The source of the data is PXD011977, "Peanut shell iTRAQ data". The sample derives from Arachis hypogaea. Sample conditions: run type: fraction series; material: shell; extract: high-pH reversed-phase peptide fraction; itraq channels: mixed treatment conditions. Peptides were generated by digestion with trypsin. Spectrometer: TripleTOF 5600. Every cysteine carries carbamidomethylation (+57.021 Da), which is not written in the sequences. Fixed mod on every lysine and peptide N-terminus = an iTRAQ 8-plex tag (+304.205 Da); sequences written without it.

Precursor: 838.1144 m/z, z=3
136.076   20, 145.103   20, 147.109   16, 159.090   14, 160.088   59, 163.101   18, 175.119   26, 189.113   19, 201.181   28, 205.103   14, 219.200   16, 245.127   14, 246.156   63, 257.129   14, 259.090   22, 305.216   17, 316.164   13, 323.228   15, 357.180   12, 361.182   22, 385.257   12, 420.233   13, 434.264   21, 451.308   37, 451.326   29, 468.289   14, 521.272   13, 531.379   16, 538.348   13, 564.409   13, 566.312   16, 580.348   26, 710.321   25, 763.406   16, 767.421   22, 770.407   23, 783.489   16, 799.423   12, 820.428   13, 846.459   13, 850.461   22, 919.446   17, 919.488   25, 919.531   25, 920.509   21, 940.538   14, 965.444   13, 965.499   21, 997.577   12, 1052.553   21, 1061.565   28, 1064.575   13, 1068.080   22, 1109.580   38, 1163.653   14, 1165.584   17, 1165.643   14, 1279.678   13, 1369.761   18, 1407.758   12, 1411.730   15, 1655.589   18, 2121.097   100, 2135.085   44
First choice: TDELGVPFAITVDSTSSVTIR
Confidence: medium
Annotated peaks:
mz,ion
175.119,y1
763.406,b4
820.428,b5
850.461,y8
919.488,b6
965.499,y9
1064.575,y10
1165.584,y11